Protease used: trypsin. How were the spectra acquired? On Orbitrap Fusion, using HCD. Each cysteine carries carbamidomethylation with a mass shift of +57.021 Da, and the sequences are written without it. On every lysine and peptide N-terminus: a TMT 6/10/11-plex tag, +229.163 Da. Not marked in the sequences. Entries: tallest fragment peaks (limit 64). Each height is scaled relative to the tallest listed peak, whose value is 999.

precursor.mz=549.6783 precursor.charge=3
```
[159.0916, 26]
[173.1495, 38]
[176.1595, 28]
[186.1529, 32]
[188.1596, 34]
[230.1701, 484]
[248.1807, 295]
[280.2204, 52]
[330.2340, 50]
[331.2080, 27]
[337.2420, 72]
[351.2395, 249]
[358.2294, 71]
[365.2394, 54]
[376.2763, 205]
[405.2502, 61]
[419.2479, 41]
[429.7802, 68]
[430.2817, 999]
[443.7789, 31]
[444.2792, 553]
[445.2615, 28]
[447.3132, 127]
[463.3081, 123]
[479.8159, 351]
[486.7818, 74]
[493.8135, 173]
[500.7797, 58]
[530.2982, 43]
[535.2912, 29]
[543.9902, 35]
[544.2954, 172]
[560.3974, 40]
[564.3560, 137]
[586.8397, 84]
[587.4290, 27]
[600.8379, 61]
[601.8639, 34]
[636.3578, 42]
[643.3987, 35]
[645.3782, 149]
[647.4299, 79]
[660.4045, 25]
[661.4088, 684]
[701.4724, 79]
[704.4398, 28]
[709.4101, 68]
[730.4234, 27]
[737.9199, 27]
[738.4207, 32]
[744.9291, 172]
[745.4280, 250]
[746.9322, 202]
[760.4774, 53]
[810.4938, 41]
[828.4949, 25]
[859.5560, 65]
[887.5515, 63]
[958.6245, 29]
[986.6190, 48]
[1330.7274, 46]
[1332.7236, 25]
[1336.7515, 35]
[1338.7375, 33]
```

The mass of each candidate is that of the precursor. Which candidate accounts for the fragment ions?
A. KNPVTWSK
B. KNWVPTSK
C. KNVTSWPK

Answer: B
Matched b and y ions: 5 for A, 13 for B and 4 for C.

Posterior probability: 99%
Ions assigned: [(159.0916, "immonium W"), (230.1701, "cleaved tag"), (331.2080, "y4^2"), (351.2395, "b2^2"), (376.2763, "y1"), (444.2792, "b3^2"), (463.3081, "y2"), (493.8135, "b4^2"), (564.3560, "y3"), (587.4290, "b1"), (643.3987, "y4-H2O"), (661.4088, "y4"), (701.4724, "b2"), (760.4774, "y5"), (859.5560, "a3"), (887.5515, "b3"), (958.6245, "a4"), (986.6190, "b4")]